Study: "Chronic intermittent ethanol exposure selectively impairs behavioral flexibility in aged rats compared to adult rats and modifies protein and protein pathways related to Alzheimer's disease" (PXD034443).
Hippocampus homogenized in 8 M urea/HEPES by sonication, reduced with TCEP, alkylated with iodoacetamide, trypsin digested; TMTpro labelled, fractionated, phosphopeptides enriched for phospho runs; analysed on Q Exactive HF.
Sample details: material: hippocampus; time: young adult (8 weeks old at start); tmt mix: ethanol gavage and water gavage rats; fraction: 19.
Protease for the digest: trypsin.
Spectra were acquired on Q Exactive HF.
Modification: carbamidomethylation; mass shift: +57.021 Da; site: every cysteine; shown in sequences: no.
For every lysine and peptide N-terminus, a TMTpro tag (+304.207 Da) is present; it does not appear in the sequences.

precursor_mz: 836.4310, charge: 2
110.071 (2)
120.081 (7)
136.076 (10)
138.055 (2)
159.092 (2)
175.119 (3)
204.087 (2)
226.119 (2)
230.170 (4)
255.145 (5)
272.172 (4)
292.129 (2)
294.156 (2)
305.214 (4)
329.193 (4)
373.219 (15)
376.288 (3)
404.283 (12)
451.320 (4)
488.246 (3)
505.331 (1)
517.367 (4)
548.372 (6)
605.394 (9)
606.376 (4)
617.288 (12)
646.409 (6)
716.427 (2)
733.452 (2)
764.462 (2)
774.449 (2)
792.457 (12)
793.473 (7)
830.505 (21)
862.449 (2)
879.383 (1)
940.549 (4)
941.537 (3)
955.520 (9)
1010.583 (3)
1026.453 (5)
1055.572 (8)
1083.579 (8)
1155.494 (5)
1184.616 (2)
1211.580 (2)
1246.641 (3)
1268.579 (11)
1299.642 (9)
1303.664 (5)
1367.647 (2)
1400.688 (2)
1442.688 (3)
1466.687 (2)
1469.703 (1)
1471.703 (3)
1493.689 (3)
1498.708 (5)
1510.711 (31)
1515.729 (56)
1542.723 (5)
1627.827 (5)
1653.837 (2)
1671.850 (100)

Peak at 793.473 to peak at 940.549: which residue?
The two peaks differ by 147.076; this matches phenylalanine (F), residue mass 147.068.

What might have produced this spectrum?
VIEFFDEDTPR
Certainty: near certain
Could also be: none

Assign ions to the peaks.
175.119 y1 | 272.172 y2 | 373.219 y3 | 488.246 y4 | 617.288 y5 | 879.383 y7 | 1026.453 y8 | 1155.494 y9 | 1268.579 y10 | 404.283 b1 | 517.367 b2 | 646.409 b3 | 793.473 b4 | 940.549 b5 | 1055.572 b6 | 1184.616 b7 | 1299.642 b8 | 1400.688 b9 | 255.145 y2-NH3 | 376.288 a1 | 1671.850 parent | 120.081 immonium F | 305.214 intact tag

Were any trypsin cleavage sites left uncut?
Missed cleavages: none.